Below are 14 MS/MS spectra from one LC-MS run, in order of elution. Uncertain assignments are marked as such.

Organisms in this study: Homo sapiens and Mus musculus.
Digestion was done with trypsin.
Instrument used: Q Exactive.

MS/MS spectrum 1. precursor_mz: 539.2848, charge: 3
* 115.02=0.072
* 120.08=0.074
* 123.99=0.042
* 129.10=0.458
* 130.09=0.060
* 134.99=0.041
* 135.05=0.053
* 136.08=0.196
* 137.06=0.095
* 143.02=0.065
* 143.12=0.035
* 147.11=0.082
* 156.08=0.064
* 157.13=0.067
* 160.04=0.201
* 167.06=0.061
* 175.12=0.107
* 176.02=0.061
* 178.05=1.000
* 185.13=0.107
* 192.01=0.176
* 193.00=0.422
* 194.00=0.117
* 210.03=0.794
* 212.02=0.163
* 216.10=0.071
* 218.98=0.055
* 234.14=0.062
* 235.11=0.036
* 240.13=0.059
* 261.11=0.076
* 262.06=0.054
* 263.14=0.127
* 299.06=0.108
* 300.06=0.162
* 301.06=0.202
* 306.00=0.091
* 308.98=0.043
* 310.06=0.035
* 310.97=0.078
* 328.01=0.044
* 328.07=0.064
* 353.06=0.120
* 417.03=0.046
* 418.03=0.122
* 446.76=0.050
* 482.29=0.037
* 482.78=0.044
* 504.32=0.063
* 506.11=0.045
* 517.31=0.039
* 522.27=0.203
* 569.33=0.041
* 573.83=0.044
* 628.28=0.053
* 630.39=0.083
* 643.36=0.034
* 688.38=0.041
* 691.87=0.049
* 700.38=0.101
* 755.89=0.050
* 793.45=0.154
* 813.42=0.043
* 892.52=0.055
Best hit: SQDFYEKEKLLSK picked at isotope +1 (low)
Matched peaks: 129.10 y1-H2O, 136.08 imm Y, 700.38 y11++, 147.11 y1, 120.08 imm F, 216.10 b2, 234.14 y2, 130.09 y1-NH3, 755.89 y12-NH3++, 691.87 y11-NH3++, 569.33 y9++

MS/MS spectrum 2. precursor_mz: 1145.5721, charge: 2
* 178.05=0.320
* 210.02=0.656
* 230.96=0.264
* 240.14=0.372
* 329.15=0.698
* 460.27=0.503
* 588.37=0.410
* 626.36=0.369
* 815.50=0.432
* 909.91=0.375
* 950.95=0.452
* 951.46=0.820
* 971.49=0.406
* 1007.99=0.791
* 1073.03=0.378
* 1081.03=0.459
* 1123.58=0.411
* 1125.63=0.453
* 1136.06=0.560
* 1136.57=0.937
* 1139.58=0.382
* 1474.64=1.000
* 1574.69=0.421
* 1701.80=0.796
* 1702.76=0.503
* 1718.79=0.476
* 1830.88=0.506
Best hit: RGDALIEMESEQDVQKALEK picked at isotope +1 (fairly high)
Matched peaks: 1474.64 b13, 1136.57 precursor-NH3++, 951.46 b17++ iso1, 329.15 b3, 1136.06 precursor-H2O++, 460.27 y4, 950.95 b17++, 815.50 y7, 588.37 y5, 626.36 b6

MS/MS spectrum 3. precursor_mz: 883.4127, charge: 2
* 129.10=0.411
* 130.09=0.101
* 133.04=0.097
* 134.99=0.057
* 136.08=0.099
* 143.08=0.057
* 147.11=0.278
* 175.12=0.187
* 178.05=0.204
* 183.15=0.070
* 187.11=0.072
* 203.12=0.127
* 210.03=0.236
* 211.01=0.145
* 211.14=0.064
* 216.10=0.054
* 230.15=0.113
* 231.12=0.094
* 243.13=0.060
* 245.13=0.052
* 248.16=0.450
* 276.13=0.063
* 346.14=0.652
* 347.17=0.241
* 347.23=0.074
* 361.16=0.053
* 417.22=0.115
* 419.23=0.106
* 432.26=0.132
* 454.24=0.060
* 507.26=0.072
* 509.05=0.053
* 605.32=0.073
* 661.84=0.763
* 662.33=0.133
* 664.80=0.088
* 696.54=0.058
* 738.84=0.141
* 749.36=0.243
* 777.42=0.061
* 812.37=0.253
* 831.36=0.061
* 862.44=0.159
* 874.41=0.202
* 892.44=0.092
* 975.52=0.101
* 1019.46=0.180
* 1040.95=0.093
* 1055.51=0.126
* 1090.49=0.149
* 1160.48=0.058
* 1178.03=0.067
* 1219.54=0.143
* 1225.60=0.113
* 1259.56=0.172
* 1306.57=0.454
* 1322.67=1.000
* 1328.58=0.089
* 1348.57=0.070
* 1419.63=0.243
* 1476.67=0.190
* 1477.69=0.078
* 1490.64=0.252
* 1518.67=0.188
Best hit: unassigned

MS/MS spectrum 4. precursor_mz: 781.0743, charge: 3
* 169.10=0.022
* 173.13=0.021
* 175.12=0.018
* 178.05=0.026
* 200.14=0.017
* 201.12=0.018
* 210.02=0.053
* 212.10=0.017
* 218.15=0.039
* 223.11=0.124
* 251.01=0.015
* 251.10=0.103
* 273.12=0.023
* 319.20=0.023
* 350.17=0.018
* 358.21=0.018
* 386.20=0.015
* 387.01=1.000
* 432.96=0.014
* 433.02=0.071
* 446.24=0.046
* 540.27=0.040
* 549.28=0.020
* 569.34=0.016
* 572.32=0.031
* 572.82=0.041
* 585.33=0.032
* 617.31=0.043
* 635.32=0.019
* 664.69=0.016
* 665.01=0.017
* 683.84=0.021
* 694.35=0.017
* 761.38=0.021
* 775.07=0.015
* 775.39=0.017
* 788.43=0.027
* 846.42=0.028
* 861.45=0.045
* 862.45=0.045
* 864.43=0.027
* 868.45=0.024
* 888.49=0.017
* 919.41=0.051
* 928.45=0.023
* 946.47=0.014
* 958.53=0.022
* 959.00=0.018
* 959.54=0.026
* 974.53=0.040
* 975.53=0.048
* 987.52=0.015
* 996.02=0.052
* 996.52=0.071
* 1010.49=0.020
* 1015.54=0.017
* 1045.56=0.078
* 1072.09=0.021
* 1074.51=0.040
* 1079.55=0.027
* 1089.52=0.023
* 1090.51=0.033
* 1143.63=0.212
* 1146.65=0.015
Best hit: SYVSEKDVTSAKALYEHLTAK picked at isotope +1 (fairly high)
Matched peaks: 223.11 a2, 251.10 b2, 1045.56 y9, 996.52 y18++ iso1, 996.02 y18++, 975.53 y8 iso1, 862.45 y7 iso1, 861.45 y7, 974.53 y8, 218.15 y2, 319.20 y3, 683.84 b13++, 358.21 int. SAKA, 201.12 y2-NH3, 350.17 b3, 200.14 y2-H2O, 569.34 y5, 987.52 y18-NH3++, 775.07 precursor-NH3+++

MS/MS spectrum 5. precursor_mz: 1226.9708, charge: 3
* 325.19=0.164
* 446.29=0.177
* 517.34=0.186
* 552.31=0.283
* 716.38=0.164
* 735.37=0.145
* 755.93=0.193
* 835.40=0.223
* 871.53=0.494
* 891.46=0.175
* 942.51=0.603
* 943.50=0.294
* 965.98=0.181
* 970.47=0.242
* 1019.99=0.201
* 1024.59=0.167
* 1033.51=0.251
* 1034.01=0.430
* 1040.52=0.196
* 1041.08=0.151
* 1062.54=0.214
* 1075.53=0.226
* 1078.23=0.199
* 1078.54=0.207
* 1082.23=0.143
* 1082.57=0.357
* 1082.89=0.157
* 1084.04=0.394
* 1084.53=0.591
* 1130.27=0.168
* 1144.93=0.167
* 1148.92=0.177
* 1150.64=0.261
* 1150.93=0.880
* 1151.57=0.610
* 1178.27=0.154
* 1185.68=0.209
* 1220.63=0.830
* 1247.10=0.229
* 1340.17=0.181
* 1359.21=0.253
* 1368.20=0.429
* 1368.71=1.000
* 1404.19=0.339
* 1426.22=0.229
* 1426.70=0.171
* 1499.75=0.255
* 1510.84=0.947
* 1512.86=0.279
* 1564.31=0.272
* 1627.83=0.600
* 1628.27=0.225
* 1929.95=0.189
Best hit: LNPVGAKFDPYEHEALFHTPVEGKEPGTVALVSK picked at isotope +2 (low) or LN[Deamidated]PVGAKFDPYEHEALFHTPVEGKEPGTVALVSK picked at isotope +1 (very low)
Either deamidation, or the instrument picked a heavier isotope.
Matched peaks, assuming the first: 1368.71 y25++ iso1, 1510.84 y15, 1220.63 precursor-NH3+++, 942.51 b9, 1084.53 b19++ iso1, 871.53 y9, 1034.01 b18++ iso1, 1368.20 y25++, 1084.04 b19++, 552.31 b6, 1359.21 y25-H2O++, 1033.51 b18++, 1075.53 b19-NH3++, 1185.68 y12, 755.93 y15++, 517.34 y5, 446.29 y4, 891.46 b16++, 325.19 b3

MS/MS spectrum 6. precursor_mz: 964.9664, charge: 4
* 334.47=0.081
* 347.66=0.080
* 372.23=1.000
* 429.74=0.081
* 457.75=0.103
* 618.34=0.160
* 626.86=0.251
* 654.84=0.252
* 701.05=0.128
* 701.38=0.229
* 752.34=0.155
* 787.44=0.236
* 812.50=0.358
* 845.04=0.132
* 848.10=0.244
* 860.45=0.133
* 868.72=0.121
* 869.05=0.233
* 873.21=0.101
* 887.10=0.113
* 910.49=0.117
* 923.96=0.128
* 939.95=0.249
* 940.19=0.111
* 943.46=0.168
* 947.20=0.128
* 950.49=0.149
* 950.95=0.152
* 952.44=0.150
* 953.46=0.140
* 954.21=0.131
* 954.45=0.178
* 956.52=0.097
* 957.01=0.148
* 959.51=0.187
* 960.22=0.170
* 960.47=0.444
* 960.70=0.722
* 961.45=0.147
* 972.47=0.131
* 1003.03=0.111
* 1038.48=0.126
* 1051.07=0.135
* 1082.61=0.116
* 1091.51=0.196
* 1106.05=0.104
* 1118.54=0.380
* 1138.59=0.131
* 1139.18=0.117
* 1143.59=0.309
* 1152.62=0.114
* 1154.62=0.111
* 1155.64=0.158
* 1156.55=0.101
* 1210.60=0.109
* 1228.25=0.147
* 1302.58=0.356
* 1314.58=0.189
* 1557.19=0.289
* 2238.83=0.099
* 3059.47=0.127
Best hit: ATSLGRPEEEEDELAHRC[Carbamidomethyl]SSFMAPPVTDLGELRR picked at isotope +1 (fairly high)
Matched peaks: 372.23 y6++, 960.47 precursor-NH3++++, 1302.58 b23++, 1557.19 b28++, 626.86 y11++, 848.10 y22+++, 869.05 b23+++ iso1, 1314.58 b12, 959.51 y8, 960.22 precursor-H2O++++, 618.34 y11-NH3++, 1155.64 y10, 752.34 b20+++, 952.44 b17-NH3++, 845.04 b22+++, 972.47 y25+++, 1038.48 b28+++, 868.72 b23+++, 1106.05 y19-H2O++, 429.74 y7++

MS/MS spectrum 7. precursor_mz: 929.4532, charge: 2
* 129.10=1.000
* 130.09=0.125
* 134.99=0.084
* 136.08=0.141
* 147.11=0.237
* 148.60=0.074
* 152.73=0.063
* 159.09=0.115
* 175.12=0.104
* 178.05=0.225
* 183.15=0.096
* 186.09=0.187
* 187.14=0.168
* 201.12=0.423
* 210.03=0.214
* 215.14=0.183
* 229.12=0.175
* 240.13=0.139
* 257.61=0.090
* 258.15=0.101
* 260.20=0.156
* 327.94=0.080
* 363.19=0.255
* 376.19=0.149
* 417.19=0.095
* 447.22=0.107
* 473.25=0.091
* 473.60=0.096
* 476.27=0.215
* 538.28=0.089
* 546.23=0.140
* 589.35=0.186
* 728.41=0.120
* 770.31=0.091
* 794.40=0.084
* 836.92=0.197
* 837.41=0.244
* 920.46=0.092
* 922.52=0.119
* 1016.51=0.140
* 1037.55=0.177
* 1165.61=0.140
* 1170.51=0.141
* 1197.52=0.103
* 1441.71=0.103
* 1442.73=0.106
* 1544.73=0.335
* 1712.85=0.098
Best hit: GQKCEFQDAYVLLSEK (high)
Matched peaks: 129.10 y1-H2O, 1544.73 y13, 363.19 y3, 147.11 y1, 476.27 y4, 836.92 y14++, 186.09 b2, 589.35 y5, 1037.55 y9, 136.08 imm Y, 546.23 b5, 1165.61 y10, 130.09 y1-NH3, 922.52 y8, 1441.71 y12, 258.15 y2-H2O, 417.19 b4, 920.46 precursor-H2O++

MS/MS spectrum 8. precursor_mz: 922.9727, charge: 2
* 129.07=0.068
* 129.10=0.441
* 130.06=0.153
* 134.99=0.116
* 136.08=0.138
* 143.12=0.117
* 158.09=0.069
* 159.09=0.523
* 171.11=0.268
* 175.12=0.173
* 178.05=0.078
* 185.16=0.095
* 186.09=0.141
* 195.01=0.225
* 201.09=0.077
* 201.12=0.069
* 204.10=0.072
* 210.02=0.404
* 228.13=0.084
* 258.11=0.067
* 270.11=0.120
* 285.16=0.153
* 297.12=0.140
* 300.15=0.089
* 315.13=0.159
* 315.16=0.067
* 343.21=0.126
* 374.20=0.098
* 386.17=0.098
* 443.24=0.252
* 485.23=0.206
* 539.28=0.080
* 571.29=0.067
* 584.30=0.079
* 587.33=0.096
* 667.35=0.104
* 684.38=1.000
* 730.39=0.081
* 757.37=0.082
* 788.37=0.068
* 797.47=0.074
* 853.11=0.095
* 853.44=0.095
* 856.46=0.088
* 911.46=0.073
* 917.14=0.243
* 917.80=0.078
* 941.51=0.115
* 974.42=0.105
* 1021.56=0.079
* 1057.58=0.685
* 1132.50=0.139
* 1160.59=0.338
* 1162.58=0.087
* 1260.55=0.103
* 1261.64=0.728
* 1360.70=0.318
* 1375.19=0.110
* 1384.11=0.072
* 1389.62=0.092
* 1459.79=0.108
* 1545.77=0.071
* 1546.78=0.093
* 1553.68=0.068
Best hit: VAEGQVTCPYLPPFPAR (high)
Matched peaks: 684.38 y6, 1261.64 y11, 1057.58 y9, 1160.59 y10, 1360.70 y12, 171.11 b2, 485.23 b5, 175.12 y1, 315.13 int. EGQ, 285.16 int. GQV, 186.09 int. GQ, 297.12 int. EGQ-H2O, 136.08 imm Y, 343.21 y3, 143.12 a2, 667.35 b7-H2O, 386.17 int. AEGQ, 374.20 int. PYL, 587.33 y5, 1546.78 y14 iso1, 300.15 b3, 228.13 int. QV, 584.30 b6, 201.09 int. AE, 797.47 y7, 1545.77 y14, 158.09 y1-NH3, 201.12 int. VT, 258.11 int. AEG

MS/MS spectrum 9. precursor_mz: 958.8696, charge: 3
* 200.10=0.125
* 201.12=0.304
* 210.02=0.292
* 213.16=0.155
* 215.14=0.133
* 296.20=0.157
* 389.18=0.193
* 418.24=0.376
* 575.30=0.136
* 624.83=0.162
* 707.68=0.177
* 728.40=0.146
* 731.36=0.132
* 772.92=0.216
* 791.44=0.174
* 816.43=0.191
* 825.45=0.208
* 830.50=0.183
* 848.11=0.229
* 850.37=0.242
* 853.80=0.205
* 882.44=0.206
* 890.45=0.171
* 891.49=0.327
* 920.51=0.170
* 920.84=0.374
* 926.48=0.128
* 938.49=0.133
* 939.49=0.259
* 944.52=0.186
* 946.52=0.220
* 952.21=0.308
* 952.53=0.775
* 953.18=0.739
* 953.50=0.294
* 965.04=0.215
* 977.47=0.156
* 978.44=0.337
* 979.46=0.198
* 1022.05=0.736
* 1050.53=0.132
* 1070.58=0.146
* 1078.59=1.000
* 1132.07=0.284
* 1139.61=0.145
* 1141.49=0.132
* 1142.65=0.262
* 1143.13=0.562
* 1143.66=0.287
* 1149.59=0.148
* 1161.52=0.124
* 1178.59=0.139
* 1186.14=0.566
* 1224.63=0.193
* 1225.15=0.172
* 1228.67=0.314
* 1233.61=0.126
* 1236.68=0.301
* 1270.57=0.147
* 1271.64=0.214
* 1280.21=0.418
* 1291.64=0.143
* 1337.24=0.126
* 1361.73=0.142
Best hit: LSLSTSKLNSLAIGLRQIAASSQDSVGR picked at isotope +2 (fairly high)
Matched peaks: 1078.59 y21++, 952.53 precursor-NH3+++, 1022.05 y20++, 1186.14 y23++, 1280.21 y25++, 418.24 y4, 920.84 y27+++ iso1, 891.49 y26+++, 952.21 precursor-H2O+++, 201.12 b2, 1236.68 y24++, 1142.65 y22++, 772.92 y15++, 965.04 y19++, 853.80 y25+++, 830.50 b8, 920.51 y27+++, 296.20 b3-H2O, 977.47 y10

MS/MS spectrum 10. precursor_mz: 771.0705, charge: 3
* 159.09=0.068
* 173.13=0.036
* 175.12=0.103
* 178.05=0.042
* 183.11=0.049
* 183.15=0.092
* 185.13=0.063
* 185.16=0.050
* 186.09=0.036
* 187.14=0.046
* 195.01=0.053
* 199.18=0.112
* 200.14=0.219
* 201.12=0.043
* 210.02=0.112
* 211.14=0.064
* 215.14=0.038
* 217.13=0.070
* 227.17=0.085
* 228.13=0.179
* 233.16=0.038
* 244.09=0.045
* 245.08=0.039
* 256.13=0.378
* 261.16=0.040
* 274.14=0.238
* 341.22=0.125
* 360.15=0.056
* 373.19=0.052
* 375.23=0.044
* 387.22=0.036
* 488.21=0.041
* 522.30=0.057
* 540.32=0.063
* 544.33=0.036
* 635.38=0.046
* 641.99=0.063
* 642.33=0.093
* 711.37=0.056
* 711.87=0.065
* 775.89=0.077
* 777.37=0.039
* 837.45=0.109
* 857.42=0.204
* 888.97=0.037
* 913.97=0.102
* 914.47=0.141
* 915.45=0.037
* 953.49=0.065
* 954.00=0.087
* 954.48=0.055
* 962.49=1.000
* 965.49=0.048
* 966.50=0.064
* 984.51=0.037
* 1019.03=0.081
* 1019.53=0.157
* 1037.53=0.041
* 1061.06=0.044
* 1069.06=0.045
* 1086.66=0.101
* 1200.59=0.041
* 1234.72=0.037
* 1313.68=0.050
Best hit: SSVLPLYENTFQELQVMRR picked at isotope +1 (fairly high)
Matched peaks: 962.49 y15++, 256.13 b3-H2O, 274.14 b3, 200.14 int. QV-CO, 857.42 y13++, 228.13 int. QV, 1019.53 y16++ iso1, 914.47 y14++ iso1, 341.22 int. LQV, 175.12 y1, 913.97 y14++, 183.15 int. LP-CO, 954.00 y15-H2O++ iso1, 1019.03 y16++, 775.89 y12++, 711.87 y11++ iso1, 953.49 y15-H2O++, 211.14 int. LP, 711.37 y11++, 244.09 int. EN, 387.22 b4

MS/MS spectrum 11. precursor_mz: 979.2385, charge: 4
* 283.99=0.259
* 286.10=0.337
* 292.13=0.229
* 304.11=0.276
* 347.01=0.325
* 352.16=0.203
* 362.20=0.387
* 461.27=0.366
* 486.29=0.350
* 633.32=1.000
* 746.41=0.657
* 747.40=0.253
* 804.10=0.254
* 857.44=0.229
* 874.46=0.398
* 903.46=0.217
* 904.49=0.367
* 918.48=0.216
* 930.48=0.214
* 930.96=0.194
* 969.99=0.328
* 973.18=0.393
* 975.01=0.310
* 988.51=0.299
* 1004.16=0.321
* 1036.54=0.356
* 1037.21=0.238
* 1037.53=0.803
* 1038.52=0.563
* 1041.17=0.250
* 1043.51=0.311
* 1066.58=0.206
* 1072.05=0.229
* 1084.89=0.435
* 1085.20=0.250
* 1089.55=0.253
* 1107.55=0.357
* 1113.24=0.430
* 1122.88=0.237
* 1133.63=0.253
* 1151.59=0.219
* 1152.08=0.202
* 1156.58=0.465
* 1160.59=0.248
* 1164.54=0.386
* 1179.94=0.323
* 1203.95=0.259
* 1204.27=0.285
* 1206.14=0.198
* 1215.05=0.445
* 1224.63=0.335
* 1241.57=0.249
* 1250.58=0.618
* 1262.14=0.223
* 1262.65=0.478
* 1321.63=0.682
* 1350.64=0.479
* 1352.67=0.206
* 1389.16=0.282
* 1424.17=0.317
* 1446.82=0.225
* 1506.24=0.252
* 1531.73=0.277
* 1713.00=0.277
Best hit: QVEGKNPVTIFSLATNEMWRSGDSEVYQLGDVSQK picked at isotope +1 (fairly high)
Matched peaks: 633.32 y6, 1037.53 y9, 746.41 y7, 1250.58 y22++, 1350.64 y24++, 1215.05 y21++, 874.46 y8, 362.20 y3, 1164.54 y20++, 461.27 y4, 1424.17 y25++, 1389.16 b25++, 1241.57 y22-H2O++, 857.44 y8-NH3, 1151.59 b20++, 1352.67 y12, 1066.58 b10

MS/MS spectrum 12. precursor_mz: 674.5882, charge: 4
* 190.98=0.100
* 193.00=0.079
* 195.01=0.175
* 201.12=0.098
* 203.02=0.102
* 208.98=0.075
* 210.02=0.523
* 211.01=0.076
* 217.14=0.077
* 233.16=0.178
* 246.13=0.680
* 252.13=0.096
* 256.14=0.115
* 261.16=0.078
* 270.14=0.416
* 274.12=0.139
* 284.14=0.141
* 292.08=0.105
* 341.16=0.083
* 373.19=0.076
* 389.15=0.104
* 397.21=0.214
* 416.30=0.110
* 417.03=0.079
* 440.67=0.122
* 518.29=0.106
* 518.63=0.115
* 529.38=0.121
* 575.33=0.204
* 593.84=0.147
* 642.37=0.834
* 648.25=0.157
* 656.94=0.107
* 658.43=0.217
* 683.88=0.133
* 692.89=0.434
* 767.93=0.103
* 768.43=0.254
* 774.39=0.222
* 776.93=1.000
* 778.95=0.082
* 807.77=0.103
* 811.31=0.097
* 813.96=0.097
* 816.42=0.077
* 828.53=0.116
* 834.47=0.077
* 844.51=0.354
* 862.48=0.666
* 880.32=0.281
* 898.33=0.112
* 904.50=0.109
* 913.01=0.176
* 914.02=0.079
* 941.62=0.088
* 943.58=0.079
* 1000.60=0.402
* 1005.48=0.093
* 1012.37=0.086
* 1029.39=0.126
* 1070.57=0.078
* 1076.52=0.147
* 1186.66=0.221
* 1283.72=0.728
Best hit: MC[Carbamidomethyl]LDQYSMLPATPWGVWEIIKR picked at isotope +1 (high)
Matched peaks: 776.93 y13++, 642.37 y10++, 1283.72 y10, 246.13 int. C[Carbamidomethyl]L-CO, 692.89 y11++, 270.14 int. PAT, 1000.60 y8, 844.51 y6, 880.32 b7-H2O, 768.43 y13-NH3++, 1186.66 y9, 658.43 y5, 648.25 b5, 593.84 y9++, 284.14 int. PW, 274.12 int. C[Carbamidomethyl]L, 683.88 y11-H2O++, 1029.39 b8, 529.38 y4, 256.14 int. PW-CO, 518.63 y13+++ iso1, 898.33 b7, 416.30 y3, 518.29 y13+++, 292.08 b2, 389.15 int. C[Carbamidomethyl]LD, 767.93 y13-H2O++, 811.31 b6, 252.13 int. PAT-H2O, 1012.37 b8-NH3, 341.16 int. PWG, 943.58 y7

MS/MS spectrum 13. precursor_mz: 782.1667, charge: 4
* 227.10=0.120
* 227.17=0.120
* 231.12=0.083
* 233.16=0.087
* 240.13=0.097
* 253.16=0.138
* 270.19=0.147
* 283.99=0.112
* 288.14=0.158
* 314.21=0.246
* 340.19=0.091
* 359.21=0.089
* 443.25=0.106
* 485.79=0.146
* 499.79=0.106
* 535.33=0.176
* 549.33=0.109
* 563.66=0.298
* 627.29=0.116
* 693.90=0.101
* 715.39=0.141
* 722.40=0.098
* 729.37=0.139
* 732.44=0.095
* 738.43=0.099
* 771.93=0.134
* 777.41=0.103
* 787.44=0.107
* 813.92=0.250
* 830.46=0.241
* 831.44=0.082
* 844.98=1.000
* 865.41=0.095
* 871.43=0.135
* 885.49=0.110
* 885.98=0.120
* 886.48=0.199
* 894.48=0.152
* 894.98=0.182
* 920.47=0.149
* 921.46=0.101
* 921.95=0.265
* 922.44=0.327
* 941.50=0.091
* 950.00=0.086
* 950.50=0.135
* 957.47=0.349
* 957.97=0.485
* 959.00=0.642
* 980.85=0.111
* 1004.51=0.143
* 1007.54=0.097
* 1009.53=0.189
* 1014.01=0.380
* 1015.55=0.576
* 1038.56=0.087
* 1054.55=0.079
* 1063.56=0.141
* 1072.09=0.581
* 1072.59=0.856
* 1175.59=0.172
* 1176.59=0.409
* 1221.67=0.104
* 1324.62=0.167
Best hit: LRPQDKFLVLATDGLWETMHRQDVVR picked at isotope +2 (fairly high)
Matched peaks: 957.97 y16++ iso1, 1176.59 b20++, 1014.01 y17++, 957.47 y16++, 922.44 y15++ iso1, 921.95 y15++, 813.92 y13++, 270.19 b2, 1063.56 y18++, 253.16 b2-NH3, 871.43 y14++, 885.49 b7, 549.33 b9++, 443.25 b7++, 499.79 b8++, 777.41 precursor-NH3++++, 738.43 b6, 1054.55 y18-H2O++

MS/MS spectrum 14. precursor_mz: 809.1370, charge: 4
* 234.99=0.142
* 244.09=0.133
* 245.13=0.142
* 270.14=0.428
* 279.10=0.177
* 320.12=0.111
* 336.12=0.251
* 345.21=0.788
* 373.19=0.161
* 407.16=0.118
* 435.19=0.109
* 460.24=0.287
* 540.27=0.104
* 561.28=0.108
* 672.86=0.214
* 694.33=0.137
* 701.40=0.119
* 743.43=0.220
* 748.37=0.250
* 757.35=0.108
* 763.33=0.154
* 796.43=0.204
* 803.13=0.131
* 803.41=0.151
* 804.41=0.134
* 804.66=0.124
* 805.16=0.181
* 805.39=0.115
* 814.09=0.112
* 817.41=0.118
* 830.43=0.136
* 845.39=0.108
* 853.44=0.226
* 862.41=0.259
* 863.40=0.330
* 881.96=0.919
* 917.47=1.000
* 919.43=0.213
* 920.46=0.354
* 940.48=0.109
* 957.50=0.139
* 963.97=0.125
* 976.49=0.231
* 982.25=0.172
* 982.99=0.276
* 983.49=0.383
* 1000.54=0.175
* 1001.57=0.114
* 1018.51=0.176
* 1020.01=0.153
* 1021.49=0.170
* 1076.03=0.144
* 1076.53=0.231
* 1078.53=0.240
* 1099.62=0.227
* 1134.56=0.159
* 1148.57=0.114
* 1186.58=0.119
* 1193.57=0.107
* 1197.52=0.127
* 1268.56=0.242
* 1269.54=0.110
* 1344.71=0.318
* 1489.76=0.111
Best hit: IMQSSSEVGYDAMAGDFVNMVEKGIIDPTK picked at isotope +1 (high)
Matched peaks: 917.47 y17++, 881.96 y16++, 345.21 y3, 983.49 y18++ iso1, 863.40 b8 iso1, 1344.71 y12, 460.24 y4, 982.99 y18++, 862.41 b8, 336.12 int. GYD, 1268.56 b12, 1076.53 y20++ iso1, 1099.62 y10, 853.44 y15++, 743.43 y7, 672.86 y12++, 919.43 b9, 279.10 int. YD, 1018.51 y19++, 373.19 b3, 763.33 b7, 1076.03 y20++, 245.13 b2, 244.09 int. AGD, 1197.52 b11, 407.16 int. GYDA, 320.12 int. GDF, 435.19 int. VGYD